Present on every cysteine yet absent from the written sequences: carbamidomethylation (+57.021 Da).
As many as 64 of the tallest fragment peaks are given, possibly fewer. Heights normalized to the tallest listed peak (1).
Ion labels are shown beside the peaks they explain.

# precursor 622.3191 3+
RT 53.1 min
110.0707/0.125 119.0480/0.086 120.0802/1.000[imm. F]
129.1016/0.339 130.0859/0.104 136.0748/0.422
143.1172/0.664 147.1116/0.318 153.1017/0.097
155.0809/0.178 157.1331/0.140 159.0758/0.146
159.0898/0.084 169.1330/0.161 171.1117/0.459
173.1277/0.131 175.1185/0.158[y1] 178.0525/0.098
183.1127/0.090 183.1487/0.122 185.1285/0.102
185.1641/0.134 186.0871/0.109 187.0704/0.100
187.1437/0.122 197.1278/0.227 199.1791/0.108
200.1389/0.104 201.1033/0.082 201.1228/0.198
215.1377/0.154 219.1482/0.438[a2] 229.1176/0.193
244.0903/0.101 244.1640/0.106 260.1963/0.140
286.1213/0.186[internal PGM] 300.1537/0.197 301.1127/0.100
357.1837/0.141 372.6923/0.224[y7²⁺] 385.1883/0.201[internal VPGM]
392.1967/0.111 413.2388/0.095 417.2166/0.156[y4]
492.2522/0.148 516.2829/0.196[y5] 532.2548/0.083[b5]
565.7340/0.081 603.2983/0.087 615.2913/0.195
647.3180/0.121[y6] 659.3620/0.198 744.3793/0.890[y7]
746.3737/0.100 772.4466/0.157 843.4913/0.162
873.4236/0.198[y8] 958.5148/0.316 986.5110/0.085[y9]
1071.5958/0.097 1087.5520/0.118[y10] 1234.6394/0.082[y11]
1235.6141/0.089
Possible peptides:
- FVPGMVFTIEPMVNAGR (very strong, 99%)
Modifications: none | Precursor mass error: -1.1 ppm | Intensity explained: 34% | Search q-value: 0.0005 | Order not shown by the fragments: F1-M5, N14-G16

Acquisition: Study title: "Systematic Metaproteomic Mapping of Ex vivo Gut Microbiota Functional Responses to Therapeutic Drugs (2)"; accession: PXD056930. Conditions of this sample: organism: human gut metagenome; material: feces (ex vivo cultured gut microbiota). The protein sample was treated with trypsin for digestion. These are HCD spectra acquired on Orbitrap Exploris 480.